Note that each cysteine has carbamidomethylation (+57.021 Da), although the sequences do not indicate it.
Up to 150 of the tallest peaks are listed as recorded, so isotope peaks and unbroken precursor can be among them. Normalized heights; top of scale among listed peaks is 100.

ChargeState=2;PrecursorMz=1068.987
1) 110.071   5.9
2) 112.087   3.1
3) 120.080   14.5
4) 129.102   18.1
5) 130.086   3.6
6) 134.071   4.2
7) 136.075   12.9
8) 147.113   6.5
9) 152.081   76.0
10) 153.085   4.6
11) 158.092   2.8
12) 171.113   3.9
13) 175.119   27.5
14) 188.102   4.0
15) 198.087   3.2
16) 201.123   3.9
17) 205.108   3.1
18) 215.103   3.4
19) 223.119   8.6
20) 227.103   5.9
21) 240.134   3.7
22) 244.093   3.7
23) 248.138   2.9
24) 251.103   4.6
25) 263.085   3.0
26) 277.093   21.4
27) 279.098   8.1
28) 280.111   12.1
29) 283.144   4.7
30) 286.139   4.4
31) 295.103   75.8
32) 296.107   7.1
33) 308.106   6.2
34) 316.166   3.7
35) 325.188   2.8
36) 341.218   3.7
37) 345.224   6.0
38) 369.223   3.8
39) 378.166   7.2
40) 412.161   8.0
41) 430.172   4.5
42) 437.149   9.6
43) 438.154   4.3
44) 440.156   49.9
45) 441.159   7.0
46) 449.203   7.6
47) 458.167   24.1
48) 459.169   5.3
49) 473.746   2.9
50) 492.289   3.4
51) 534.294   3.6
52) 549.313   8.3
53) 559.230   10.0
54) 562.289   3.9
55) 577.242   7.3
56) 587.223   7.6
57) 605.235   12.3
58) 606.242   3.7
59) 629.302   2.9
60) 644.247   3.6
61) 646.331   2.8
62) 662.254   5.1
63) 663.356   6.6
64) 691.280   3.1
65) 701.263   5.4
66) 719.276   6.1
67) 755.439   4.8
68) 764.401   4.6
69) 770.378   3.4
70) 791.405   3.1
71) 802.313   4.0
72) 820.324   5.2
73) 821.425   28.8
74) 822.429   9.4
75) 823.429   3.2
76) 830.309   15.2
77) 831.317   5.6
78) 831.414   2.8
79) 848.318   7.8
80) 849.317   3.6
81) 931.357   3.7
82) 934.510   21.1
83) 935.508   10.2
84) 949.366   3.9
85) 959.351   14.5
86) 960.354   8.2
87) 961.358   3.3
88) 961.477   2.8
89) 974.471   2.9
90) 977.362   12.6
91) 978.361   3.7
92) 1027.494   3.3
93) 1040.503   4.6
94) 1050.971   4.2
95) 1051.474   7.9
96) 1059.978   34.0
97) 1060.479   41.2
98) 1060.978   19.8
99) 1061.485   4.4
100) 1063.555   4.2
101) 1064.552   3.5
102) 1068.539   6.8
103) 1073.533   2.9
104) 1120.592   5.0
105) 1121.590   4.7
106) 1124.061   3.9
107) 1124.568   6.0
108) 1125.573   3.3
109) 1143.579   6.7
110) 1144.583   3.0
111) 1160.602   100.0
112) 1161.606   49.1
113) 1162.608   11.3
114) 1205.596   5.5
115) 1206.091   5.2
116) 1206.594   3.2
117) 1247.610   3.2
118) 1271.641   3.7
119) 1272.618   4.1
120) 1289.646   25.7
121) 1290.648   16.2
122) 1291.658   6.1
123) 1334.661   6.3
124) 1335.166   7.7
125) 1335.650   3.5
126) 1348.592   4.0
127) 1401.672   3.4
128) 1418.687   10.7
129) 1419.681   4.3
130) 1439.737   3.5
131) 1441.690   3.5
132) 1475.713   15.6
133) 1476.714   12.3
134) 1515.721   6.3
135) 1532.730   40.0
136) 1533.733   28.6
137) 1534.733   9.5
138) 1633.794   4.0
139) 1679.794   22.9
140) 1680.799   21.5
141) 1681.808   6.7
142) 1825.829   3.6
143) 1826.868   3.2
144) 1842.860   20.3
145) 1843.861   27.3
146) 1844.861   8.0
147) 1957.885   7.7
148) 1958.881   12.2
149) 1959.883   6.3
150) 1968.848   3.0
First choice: (+42.01)-HDYFGGEEPEIGTNGFGLR
Certainty: probable
Chemical formula: C95H133N25O32
Calculated monoisotopic mass: 2135.9548 Da
Share of listed intensity explained: 79%
Cleavages seen: 17 of 18
Precursor neutral mass: 2135.959 Da
Peak annotations: imm. H 110.071; imm. R-NH3 112.087; imm. F 120.080; imm. Y 136.075; a1+ 152.081; a1+ isotope 153.085; y1-NH3+ 158.092; int IG 171.113; y1+ 175.119; int EP 227.103; int GGE 244.093; int DY-CO 251.103; b2-H2O+ 277.093; int DY 279.098; b2+ 295.103; b2+ isotope 296.107; y3+ 345.224; a3+ 430.172; b3-H2O+ 440.156; b3-H2O+ isotope 441.159; b3+ 458.167; b3+ isotope 459.169; y4+ 492.289; y5+ 549.313; a4+ 577.242; b4-H2O+ 587.223; b4+ 605.235; b4+ isotope 606.242; b5-H2O+ 644.247; y6-NH3+ 646.331; b5+ 662.254; y6+ 663.356; a6+ 691.280; b6-H2O+ 701.263; b6+ 719.276; y7+ 764.401; a7+ 820.324; y8+ 821.425; y8+ isotope 822.429; y8+ 2nd isotope 823.429; b7-H2O+ 830.309; b7-H2O+ isotope 831.317; b7+ 848.318; b7+ isotope 849.317; y9+ 934.510; y9+ isotope 935.508; a8+ 949.366; b8-H2O+ 959.351; b8-H2O+ isotope 960.354; b8-H2O+ 2nd isotope 961.358; b8+ 977.362; b8+ isotope 978.361; prec-H2O++ 1059.978; prec-H2O++ isotope 1060.479; prec-H2O++ 2nd isotope 1060.978; prec-H2O++ 3rd isotope 1061.485; y10+ 1063.555; y10+ isotope 1064.552; y11-NH3+ 1143.579; y11-NH3+ isotope 1144.583; y11+ 1160.602; y11+ isotope 1161.606; y11+ 2nd isotope 1162.608; y12-H2O+ 1271.641; y12-NH3+ 1272.618; y12+ 1289.646; y12+ isotope 1290.648; y12+ 2nd isotope 1291.658; y13-NH3+ 1401.672; y13+ 1418.687; y13+ isotope 1419.681; y14+ 1475.713; y14+ isotope 1476.714; y15+ 1532.730; y15+ isotope 1533.733; y15+ 2nd isotope 1534.733; y16+ 1679.794; y16+ isotope 1680.799; y16+ 2nd isotope 1681.808; y17-NH3+ 1825.829; y17+ 1842.860; y17+ isotope 1843.861; y17+ 2nd isotope 1844.861; y18+ 1957.885; y18+ isotope 1958.881; y18+ 2nd isotope 1959.883

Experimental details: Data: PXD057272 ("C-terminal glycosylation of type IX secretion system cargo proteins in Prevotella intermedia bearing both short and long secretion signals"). The biological material was derived from Prevotella intermedia ATCC 25611 = DSM 20706. Proteins were cut into peptides with trypsin. Instrument for these spectra: Orbitrap Fusion Lumos.